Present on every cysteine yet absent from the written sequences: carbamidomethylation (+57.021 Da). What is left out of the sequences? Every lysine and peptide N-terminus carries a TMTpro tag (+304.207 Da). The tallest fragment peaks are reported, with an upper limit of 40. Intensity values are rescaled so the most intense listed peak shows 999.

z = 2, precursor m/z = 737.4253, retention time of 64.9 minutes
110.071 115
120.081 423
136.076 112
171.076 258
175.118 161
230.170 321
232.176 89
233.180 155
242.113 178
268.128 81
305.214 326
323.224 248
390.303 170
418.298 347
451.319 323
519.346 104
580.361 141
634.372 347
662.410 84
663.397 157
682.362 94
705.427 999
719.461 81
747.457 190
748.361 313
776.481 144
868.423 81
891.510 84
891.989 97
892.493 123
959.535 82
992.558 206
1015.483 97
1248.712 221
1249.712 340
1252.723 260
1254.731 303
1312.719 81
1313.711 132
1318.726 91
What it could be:
1. ITDLM[Oxidation]EK (95%)
2. LSEIM[Oxidation]EK (5%)
PTMs: oxidation on M5
Formula: C52[13C]14H114N10[15N]4O20S
Monoisotopic mass: 1472.8406 Da
Share of listed intensity explained: 45%
Cleavages seen: 6 of 6
Protein match: Myeloid cell nuclear differentiation antigen (MNDA, P41218)
Protein's organism: Homo sapiens
Residues whose order the peaks leave open: none
Ion assignments, taking the likeliest candidate: 451.32 (y(1)); 580.36 (y(2)); 418.30 (b(1)); 519.35 (b(2)); 634.37 (b(3)); 747.46 (b(4)); 663.40 (y(3)-64); 776.48 (y(4)-64); 891.51 (y(5)-64); 992.56 (y(6)-64); 959.54 (b(6)-64); 390.30 (a(1)); 719.46 (a(4)); 705.43 (prec-64^2+); 305.21 (tag ion)

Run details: This sample is of Homo sapiens origin. Protein cleavage by trypsin. Precursors were fragmented using HCD; instrument: Orbitrap Exploris 480.